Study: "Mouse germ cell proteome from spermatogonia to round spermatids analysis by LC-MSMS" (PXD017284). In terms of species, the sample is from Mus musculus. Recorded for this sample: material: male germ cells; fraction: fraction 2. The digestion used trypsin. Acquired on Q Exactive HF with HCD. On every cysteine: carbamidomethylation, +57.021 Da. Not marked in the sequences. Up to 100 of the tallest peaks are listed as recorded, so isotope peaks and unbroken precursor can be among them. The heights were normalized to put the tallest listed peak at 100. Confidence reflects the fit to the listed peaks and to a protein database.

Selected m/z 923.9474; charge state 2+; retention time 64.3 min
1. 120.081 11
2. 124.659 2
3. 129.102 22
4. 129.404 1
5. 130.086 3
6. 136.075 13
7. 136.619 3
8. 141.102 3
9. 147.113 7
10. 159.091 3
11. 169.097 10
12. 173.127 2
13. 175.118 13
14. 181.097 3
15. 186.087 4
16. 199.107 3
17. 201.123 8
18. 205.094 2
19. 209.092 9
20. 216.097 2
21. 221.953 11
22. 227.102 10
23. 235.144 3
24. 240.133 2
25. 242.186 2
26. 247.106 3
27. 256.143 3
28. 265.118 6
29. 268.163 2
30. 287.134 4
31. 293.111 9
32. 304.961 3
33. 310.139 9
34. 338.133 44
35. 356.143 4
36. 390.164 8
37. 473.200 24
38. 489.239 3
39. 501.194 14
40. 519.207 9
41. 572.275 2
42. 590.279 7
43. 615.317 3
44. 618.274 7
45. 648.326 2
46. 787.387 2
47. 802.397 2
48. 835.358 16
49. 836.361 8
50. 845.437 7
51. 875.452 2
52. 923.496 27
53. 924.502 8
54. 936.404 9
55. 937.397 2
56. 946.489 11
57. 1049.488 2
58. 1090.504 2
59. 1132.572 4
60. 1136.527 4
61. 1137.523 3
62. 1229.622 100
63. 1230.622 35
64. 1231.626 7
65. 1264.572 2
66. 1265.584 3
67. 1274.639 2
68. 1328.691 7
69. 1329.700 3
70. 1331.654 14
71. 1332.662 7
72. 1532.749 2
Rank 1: EPEYVPWTATSGPSGIR
Confidence: high
Close rivals: nothing close
Elemental formula: C83H123N21O27
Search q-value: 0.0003
Protein match: Nuclear pore complex protein Nup133 (Nup133, Q8R0G9)
Protein positions: 758-774
Organism: Mus musculus
Measured neutral mass: 1845.880 Da
Stretches of unproven order: E1-P2, A9-I16
Fragment annotation:
m/z 136.075: imm Y
m/z 159.091: imm W
m/z 175.118: y1
m/z 199.107: a2
m/z 209.092: b2-18
m/z 227.102: b2
m/z 265.118: int EY-28
m/z 293.111: int EY
m/z 338.133: b3-18
m/z 356.143: b3
m/z 390.164: int PEY
m/z 501.194: b4-18
m/z 519.207: b4
m/z 590.279: a5
m/z 615.317: y12(2+)
m/z 618.274: b5
m/z 845.437: y9
m/z 946.489: y10
m/z 1132.572: y11
m/z 1229.622: y12
m/z 1230.622: y12 M+1
m/z 1231.626: y12 M+2
m/z 1328.691: y13
m/z 1329.700: y13 M+1
Probably mixed in: KQGSASEVSTNFPAVQSLTPSSMEER [z=3] - b8 787.387, y7 835.358, y8 936.404, y9 1049.488, y10 1136.527, y11 1264.572